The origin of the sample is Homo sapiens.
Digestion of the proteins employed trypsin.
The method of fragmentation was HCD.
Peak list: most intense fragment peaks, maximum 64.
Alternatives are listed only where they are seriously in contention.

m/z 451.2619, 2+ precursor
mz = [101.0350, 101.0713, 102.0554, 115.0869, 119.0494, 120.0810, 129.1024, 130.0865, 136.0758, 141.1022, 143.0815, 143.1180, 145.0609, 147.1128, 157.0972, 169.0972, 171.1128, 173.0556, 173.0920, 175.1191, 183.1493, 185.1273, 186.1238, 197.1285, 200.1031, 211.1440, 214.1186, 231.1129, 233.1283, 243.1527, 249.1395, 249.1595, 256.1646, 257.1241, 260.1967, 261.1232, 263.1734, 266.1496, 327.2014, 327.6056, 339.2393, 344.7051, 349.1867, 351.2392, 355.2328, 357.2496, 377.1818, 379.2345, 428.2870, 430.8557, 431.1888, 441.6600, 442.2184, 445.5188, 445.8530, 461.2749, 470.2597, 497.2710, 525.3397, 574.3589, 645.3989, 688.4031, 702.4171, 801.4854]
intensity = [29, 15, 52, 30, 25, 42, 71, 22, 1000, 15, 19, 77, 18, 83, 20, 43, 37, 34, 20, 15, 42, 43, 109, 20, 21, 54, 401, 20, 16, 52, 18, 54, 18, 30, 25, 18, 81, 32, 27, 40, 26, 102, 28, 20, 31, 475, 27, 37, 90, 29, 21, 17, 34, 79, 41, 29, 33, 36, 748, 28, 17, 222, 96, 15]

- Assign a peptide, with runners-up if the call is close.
  [Carbamyl]-GLYPAPLK
Confidence: 99%

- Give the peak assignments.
  b1 101.0350; y1-H2O 129.1024; y1-NH3 130.0865; imm. Y 136.0758; internal-PA-CO 141.1022; y1 147.1128; internal-PA 169.0972; internal-PL-CO 183.1493; a2 186.1238; internal-PL 211.1440; b2 214.1186; internal-YP-CO 233.1283; y2 260.1967; internal-YP 261.1232; y5^2 263.1734; internal-PAP 266.1496; y3-H2O 339.2393; y6^2 344.7051; a3 349.1867; y3 357.2496; b3 377.1818; internal-PAPL 379.2345; y4 428.2870; y5 525.3397; y6 688.4031; y7 801.4854

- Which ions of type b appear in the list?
  b1, b2 and b3.